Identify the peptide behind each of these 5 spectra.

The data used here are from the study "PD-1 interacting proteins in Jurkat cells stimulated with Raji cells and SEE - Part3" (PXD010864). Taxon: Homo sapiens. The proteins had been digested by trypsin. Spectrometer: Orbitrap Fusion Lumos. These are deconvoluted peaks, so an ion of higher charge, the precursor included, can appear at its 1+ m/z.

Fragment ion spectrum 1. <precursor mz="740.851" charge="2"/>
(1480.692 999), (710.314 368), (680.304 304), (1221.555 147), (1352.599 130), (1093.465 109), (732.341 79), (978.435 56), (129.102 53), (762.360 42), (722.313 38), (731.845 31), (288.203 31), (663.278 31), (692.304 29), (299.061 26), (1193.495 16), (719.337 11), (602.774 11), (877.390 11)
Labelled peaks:
288.203,y2
602.774,y10-NH3++
719.337,b6
731.845,parent-H2O++
732.341,parent-NH3++
762.360,y6
877.390,y7
978.435,y8
1093.465,y9
1193.495,b10
1221.555,y10
1352.599,y11
1480.692,parent
Potential peptides:
  KMKDTDSEEEIR [99%]
Modified residues: none
Chemical formula: C59H101N17O25S
Source protein: Calmodulin-1 (CALM1, P0DP23)

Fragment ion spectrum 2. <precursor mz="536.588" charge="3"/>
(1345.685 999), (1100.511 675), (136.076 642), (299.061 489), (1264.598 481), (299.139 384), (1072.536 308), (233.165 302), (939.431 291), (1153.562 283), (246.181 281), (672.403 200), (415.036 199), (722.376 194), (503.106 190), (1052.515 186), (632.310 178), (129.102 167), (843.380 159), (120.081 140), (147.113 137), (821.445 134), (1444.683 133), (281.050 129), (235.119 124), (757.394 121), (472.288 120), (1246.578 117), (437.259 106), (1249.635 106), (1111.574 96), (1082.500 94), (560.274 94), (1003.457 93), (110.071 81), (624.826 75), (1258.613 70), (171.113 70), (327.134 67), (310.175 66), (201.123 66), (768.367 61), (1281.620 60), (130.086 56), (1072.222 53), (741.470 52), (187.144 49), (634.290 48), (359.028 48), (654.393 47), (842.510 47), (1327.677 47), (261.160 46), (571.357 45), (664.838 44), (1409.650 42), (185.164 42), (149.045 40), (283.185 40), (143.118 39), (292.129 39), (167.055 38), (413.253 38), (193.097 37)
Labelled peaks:
110.071,imm H
129.102,y1-H2O
130.086,y1-NH3
136.076,imm Y
147.113,y1
299.139,a2
310.175,y2
327.134,b2
560.274,y4
632.310,y11-H2O++
768.367,y6
939.431,y8
1052.515,y9
1153.562,y10
1264.598,y11-NH3
1281.620,y11
1444.683,y12
Potential peptides:
  YYQTIGNHASYYK [99%]
Modified residues: none
Chemical formula: C75H102N18O22
Source protein: 26S proteasome non-ATPase regulatory subunit 13 (PSMD13, Q9UNM6)

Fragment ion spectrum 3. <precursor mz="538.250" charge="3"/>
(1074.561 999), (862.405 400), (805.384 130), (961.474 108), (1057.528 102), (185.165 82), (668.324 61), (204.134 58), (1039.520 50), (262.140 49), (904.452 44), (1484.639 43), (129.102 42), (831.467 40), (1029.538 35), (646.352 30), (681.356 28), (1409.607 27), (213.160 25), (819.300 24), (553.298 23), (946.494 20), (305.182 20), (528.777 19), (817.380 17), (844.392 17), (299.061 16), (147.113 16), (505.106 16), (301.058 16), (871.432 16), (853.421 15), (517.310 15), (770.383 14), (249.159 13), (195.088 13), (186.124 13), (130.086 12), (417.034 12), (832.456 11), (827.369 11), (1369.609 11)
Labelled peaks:
129.102,y1-H2O
130.086,y1-NH3
147.113,y1
186.124,y2-H2O
204.134,y2
681.356,y6
819.300,b7
1369.609,y12
1409.607,b12
1484.639,y13
Potential peptides:
  KDDTDDEIAKYDGK [90%]
Modified residues: none
Chemical formula: C67H105N17O29
Source protein: Calnexin (CANX, P27824)

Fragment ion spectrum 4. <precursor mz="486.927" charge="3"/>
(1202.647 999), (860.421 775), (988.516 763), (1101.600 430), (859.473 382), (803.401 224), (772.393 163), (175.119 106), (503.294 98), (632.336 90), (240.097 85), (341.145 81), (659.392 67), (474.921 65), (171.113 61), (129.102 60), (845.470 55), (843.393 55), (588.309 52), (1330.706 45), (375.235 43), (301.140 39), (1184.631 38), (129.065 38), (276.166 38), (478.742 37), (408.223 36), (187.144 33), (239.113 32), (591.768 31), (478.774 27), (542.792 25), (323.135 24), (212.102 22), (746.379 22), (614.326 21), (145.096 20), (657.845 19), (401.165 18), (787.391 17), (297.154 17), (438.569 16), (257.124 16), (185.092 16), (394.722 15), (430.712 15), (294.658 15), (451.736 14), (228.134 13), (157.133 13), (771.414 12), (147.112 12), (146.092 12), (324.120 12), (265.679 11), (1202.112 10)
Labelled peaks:
175.119,y1
239.113,b2-H2O
240.097,b2-NH3
257.124,b2
265.679,y4++
341.145,b3-NH3
394.722,y6++
401.165,internal-AEEA
542.792,y9-NH3++
659.392,y5
771.414,y6-NH3
859.473,y7
988.516,y8
1101.600,y9
1184.631,y10-H2O
1202.647,y10
1330.706,y11
Potential peptides:
  QQTLEAEEAKRR [99%]
Modified residues: none
Chemical formula: C59H103N21O22
Source protein: Drebrin (DBN1, Q16643)

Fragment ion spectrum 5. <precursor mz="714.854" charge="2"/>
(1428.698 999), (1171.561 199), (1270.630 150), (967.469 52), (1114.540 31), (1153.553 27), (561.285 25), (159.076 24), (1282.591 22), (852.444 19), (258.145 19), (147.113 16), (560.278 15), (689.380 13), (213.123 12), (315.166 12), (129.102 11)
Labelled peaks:
129.102,y1-H2O
147.113,y1
159.076,b2
258.145,b3
315.166,b4
561.285,y5
689.380,y6
852.444,y7
967.469,y8
1114.540,y9
1153.553,b11
1171.561,y10
1270.630,y11
1282.591,b12
1428.698,parent
Potential peptides:
  SAVGFDYKGEVEK [99%]
Modified residues: none
Chemical formula: C64H97N15O22
Source protein: Hematopoietic lineage cell-specific protein (HCLS1, P14317)